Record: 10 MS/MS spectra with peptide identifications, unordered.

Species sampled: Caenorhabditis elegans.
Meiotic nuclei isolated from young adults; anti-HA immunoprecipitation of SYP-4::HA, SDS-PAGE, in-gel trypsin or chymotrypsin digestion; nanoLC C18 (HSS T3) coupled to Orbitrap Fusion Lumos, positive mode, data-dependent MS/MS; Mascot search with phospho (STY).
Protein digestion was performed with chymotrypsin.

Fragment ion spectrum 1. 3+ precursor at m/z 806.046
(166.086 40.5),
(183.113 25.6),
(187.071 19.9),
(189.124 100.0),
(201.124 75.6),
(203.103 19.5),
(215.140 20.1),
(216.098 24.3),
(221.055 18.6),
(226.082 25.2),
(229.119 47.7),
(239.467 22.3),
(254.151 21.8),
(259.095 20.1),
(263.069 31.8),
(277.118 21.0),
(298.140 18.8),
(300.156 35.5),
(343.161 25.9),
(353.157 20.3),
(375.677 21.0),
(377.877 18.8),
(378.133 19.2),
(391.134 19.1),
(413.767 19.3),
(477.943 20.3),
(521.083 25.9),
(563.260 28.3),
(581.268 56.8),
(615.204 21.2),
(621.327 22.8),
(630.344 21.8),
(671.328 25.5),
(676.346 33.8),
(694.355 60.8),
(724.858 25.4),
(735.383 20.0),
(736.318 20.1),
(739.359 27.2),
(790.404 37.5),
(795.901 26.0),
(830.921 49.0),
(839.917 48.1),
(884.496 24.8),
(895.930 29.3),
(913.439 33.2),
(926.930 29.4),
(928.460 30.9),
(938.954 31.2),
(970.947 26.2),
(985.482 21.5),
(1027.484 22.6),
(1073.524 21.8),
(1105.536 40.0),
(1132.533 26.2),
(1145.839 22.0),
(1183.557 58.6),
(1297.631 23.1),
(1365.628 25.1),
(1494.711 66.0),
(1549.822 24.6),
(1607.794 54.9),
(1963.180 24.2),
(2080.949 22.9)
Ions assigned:
189.124	y2
229.119	b2
581.268	b5
694.355	b6
1494.711	b13
1607.794	b14
839.917	b15^2
913.439	b16^2
970.947	b17^2
300.156	y3-H2O
298.140	b3-H2O
563.260	b5-H2O
676.346	b6-H2O
830.921	b15-H2O^2
2080.949	b19-H2O
201.124	a2
187.071	int(EG)
216.098	int(SQ)
263.069	int(M(+15.99)D)
353.157	int(SQH)
Candidate peptides:
#1 EVSQHLGDNVVRC(+57.02)IAM(+15.99)DGTEGL	probable
Order not fixed by the main ion series: E1-V2, S3-H5, G7-C13, G18-E20, G21-L22

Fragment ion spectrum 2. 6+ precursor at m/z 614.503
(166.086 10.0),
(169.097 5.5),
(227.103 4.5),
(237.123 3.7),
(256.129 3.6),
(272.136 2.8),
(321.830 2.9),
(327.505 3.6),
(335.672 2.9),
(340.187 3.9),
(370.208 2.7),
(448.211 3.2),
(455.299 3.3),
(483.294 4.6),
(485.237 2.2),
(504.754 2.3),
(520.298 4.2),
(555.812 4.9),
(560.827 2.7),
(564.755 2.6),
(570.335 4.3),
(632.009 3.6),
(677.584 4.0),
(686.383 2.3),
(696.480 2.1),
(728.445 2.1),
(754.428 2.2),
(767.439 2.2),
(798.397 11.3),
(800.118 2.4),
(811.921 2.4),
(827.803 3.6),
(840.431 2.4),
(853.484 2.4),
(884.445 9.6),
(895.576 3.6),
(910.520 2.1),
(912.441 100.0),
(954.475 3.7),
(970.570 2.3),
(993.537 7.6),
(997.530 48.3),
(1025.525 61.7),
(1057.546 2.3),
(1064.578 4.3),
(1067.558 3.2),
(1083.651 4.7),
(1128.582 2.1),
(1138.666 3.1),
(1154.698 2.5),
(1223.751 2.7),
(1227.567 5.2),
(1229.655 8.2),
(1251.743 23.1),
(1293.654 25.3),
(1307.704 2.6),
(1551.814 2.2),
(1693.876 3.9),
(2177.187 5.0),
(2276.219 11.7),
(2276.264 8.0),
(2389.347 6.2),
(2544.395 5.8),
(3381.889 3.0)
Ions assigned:
166.086	y1
237.123	y2
840.431	y8
954.475	y9
1067.558	y10
1293.654	y12
2544.395	y26
272.136	b2
335.672	b7^2
798.397	b8
912.441	b9
1025.525	b10
1551.814	b16
811.921	b17^2
1693.876	b18
2177.187	b23
2276.264	b24
2389.347	b25
1229.655	y12-CH4SO
448.211	b9-NH3^2
504.754	b10-NH3^2
3381.889	b35-CH4SO
884.445	a9
997.530	a10
169.097	int(PA)
227.103	int(PE)
256.129	int(PAS)
340.187	int(IPE)
485.237	int(PASTGA)
Candidate peptides:
#1 RDGRGAGQNIIPASTGAAKAVGKVIPELNGKLTGM(+15.99)AF	probable
Order not fixed by the main ion series: R1-D2, G3-G7, P12-G16, K19-K23, P26-E27, G30-M35

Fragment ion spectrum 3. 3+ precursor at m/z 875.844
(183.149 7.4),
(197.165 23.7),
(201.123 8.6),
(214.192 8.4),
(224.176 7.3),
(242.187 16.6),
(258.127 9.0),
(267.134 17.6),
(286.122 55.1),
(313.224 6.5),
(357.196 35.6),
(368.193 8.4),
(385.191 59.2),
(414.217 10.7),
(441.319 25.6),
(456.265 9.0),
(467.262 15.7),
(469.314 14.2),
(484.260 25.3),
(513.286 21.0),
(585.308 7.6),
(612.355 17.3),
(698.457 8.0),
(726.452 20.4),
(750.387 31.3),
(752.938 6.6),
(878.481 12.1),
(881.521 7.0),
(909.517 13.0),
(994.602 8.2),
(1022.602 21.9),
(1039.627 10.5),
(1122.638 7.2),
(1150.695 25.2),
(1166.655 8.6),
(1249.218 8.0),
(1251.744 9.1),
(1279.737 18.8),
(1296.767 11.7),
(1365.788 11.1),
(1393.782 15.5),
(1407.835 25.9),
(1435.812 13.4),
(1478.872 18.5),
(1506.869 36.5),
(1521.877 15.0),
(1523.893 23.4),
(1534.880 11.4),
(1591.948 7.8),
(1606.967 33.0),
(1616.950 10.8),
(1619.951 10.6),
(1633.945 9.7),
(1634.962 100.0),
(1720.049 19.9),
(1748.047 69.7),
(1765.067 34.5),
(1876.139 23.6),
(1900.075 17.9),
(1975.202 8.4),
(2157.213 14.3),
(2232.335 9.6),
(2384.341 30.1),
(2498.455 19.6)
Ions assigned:
267.134	y2
750.387	y7
878.481	y8
1900.075	y18
2157.213	y21
2384.341	y24
1249.218	y25^2
242.187	b2
469.314	b5
726.452	b8
1521.877	b16
1634.962	b17
1748.047	b18
1876.139	b19
224.176	b2-H2O
1616.950	b17-H2O
214.192	a2
441.319	a5
698.457	a8
1606.967	a17
1720.049	a18
286.122	int(PGM)
385.191	int(PGMV)
414.217	int(KPGM)
484.260	int(PGMVV)
585.308	int(PGMVVT)
Candidate peptides:
#1 KIGGIGTVPVGRVETGIIKPGMVVTF	probable
Order not fixed by the main ion series: G3-I5, G6-V8, P9-G16, P20-V24, T25-F26

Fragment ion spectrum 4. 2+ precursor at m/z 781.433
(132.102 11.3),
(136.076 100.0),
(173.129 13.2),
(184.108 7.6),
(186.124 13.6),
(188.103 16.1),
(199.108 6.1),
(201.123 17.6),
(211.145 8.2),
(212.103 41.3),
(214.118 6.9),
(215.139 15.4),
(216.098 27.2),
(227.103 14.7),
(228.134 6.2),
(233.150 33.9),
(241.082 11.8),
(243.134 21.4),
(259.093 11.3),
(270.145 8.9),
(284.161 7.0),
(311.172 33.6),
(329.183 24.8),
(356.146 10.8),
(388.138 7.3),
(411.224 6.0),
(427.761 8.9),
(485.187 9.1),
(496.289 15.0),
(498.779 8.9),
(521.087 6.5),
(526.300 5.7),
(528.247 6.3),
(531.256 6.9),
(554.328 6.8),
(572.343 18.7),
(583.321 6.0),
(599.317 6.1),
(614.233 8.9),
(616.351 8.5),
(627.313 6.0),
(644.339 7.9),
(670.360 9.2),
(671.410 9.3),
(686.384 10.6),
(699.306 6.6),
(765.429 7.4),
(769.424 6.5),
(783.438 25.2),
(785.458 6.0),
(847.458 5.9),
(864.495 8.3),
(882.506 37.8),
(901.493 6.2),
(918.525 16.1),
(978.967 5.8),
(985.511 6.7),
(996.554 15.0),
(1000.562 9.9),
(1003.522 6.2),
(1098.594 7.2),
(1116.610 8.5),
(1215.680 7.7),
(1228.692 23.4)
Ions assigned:
132.102	y1
233.150	y2
918.525	y9
1228.692	y12
644.339	b6
1003.522	b10
1116.610	b11
1215.680	b12
215.139	y2-H2O
329.183	y3-H2O
901.493	y9-NH3
1000.562	y10-NH3
528.247	b5-NH3
627.313	b6-NH3
985.511	b10-H2O
1098.594	b11-H2O
616.351	a6
311.172	int(PNV)
496.289	int(PNVGK)
583.321	int(PNVGKS)
136.076	imm. Y
Candidate peptides:
#1 IGYPNVGKSSLVNTL	secure
Order not fixed by the main ion series: I1-Y3, P4-V6, G7-S10

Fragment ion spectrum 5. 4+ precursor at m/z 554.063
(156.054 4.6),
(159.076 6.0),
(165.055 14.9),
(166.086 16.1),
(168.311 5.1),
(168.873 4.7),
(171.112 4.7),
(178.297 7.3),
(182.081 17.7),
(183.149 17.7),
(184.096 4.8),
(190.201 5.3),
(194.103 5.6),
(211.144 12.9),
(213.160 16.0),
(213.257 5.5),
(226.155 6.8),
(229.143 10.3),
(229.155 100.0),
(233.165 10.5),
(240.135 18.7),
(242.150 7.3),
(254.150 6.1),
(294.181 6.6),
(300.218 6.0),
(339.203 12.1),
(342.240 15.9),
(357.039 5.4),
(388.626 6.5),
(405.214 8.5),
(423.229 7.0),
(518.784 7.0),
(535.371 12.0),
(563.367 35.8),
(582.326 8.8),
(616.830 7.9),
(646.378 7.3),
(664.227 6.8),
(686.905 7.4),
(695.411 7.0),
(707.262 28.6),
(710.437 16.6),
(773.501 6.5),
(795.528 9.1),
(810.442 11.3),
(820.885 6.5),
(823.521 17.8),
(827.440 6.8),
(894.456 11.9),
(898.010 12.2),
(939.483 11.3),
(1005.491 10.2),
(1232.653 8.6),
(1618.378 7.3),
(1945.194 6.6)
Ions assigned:
166.086	y1
294.181	y2
894.456	y7
1232.653	y10
616.830	y10^2
898.010	y15^2
159.076	b2
405.214	y3-H2O
1005.491	y8-NH3
254.150	b3-H2O
Candidate peptides:
#1 GTLFPRIPVPIQKDIDEKF	probable
Order not fixed by the main ion series: G1-T2, L3-F4, P5-V9, P10-Q12, K13-E17

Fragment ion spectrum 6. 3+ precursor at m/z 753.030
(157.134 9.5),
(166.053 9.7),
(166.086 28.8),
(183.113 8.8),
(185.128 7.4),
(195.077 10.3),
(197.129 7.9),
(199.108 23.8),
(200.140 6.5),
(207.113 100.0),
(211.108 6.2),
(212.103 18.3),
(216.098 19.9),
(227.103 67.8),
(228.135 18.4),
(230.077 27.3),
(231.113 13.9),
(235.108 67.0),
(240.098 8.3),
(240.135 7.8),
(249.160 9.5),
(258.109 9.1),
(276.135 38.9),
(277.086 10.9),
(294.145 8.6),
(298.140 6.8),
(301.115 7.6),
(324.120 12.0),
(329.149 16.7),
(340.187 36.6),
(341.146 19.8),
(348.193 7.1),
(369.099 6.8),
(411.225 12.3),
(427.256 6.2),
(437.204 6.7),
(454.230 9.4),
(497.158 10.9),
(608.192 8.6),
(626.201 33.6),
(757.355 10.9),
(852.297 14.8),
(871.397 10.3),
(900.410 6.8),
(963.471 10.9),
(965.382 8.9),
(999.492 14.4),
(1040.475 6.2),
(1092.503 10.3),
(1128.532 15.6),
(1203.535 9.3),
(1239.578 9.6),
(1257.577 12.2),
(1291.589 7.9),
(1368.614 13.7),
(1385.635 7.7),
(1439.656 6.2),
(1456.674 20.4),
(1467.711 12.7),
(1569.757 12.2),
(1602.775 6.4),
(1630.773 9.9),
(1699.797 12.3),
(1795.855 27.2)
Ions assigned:
166.086	y1
329.149	y2
757.355	y6
871.397	y7
999.492	y8
1128.532	y9
1257.577	y10
1385.635	y11
1456.674	y12
1569.757	y13
1795.855	y15
235.108	b2
348.193	b3
1368.614	y11-NH3
1439.656	y12-NH3
207.113	a2
301.115	int(GNE)
340.187	int(PEL)
341.146	int(NPE)
411.225	int(PELA)
454.230	int(INPE)
Candidate peptides:
#1 AYINPELAQEEKNKGNEYF	secure
Order not fixed by the main ion series: A1-Y2, P5-E6, K14-E17

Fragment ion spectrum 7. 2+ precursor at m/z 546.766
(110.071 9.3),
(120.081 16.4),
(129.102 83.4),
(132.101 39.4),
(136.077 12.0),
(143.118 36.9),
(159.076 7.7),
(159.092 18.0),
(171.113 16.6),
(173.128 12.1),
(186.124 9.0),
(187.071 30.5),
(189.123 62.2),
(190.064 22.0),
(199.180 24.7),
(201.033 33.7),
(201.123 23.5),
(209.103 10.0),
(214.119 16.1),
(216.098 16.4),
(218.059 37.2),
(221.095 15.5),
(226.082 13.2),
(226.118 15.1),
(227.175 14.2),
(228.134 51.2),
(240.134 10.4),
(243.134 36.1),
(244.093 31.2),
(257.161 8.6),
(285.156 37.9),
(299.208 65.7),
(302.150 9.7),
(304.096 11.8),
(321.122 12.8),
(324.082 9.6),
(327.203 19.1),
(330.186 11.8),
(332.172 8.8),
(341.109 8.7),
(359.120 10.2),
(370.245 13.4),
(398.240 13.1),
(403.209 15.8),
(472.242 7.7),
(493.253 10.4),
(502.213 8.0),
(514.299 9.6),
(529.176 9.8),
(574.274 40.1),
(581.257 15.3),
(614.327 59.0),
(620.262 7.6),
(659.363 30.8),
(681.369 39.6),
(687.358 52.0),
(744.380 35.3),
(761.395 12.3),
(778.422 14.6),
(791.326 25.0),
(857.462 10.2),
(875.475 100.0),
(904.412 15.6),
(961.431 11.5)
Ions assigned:
132.101	y1
189.123	y2
681.369	y8
778.422	y9
875.475	y10
218.059	b2
620.262	b6
791.326	b9
904.412	b10
961.431	b11
171.113	y2-H2O
190.064	a2
228.134	int(GGI)
285.156	int(GGGI)
332.172	int(PPH)
403.209	int(PPHA)
110.071	imm. H
Candidate peptides:
#1 GC(+57.02)PPHAGGGIGL	secure
Order not fixed by the main ion series: G1-C2, H5-A6

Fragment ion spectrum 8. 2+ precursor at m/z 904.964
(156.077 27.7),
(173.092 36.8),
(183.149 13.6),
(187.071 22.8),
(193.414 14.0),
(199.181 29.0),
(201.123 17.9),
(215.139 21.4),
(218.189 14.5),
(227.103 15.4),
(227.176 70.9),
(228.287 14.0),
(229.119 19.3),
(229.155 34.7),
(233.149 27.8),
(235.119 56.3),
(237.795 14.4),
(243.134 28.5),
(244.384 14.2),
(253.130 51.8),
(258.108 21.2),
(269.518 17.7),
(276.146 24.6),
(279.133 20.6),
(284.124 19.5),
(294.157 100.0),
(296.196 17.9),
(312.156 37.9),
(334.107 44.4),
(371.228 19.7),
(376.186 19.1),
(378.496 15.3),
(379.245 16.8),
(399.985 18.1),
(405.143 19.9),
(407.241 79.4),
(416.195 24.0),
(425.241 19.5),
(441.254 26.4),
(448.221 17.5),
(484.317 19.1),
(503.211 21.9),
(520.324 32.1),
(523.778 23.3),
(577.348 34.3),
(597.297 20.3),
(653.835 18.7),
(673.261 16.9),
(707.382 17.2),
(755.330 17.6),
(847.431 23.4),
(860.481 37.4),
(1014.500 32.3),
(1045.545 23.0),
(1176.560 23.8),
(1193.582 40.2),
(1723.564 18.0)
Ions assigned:
233.149	y2
294.157	b3
407.241	b4
520.324	b5
577.348	b6
1045.545	b11
215.139	y2-H2O
276.146	b3-H2O
379.245	a4
258.108	int(AGE)
334.107	int(GEM(+15.99))
405.143	int(AGEM(+15.99))
Candidate peptides:
#1 GVHIIGPNAGEM(+15.99)IAEATL	probable
Order not fixed by the main ion series: G1-H3, P7-E11, M12-A16, T17-L18

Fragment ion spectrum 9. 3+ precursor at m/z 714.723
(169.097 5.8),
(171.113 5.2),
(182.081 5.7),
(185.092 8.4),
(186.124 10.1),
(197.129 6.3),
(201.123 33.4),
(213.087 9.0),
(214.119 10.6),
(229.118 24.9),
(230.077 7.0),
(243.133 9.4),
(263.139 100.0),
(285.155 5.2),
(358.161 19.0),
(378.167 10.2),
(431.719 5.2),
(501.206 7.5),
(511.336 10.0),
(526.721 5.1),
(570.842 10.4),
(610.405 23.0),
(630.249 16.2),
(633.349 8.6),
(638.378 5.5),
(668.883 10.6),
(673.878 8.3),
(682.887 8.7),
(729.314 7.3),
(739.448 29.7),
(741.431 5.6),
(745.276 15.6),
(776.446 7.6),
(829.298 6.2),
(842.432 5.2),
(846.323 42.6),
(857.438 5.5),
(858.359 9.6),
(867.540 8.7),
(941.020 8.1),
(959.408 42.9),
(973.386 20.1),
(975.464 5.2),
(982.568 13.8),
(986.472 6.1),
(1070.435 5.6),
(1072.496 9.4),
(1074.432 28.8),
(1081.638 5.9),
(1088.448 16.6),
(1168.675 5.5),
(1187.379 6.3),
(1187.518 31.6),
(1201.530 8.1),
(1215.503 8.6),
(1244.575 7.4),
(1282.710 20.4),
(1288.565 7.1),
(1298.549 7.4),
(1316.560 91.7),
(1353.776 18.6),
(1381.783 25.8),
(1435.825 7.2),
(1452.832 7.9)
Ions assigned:
263.139	y2
378.167	y3
511.336	b5
610.405	b6
739.448	b7
867.540	b8
982.568	b9
1168.675	b11
1282.710	b12
1381.783	b13
776.446	b15^2
633.349	b12-NH3^2
682.887	b13-NH3^2
285.155	int(AVN)
Candidate peptides:
#1 VLRAAVEKDSVNVVAVNDPF	secure
Order not fixed by the main ion series: V1-A5, S10-V11, V14-A15, V16-N17, P19-F20

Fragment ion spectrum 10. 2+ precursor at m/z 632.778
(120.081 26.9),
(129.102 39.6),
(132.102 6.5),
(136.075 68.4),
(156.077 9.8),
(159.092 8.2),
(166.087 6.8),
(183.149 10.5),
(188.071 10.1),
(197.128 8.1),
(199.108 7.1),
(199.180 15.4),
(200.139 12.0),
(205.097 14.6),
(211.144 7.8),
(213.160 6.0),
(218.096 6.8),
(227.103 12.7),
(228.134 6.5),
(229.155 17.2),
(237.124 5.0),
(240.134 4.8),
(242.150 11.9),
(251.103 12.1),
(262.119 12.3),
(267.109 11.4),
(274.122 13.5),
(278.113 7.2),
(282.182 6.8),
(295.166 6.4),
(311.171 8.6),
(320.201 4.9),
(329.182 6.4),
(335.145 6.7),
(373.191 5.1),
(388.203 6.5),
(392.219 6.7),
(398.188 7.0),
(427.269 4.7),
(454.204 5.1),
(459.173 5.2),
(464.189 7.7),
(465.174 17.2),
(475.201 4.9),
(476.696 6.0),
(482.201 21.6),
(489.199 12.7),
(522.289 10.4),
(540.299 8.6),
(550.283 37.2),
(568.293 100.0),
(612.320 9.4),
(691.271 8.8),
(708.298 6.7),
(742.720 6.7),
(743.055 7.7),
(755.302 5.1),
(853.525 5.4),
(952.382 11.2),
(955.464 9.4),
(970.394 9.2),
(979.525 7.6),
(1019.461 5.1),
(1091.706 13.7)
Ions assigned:
132.102	y1
295.166	y2
482.201	b4
708.298	b6
970.394	b8
335.145	b3-H2O
464.189	b4-H2O
465.174	b4-NH3
691.271	b6-NH3
952.382	b8-H2O
476.696	b8-H2O^2
454.204	a4
489.199	int(PEFD)
120.081	imm. F
136.075	imm. Y
Candidate peptides:
#1 QSHEPEFDYL	probable
Order not fixed by the main ion series: Q1-E4, P5-E6, F7-D8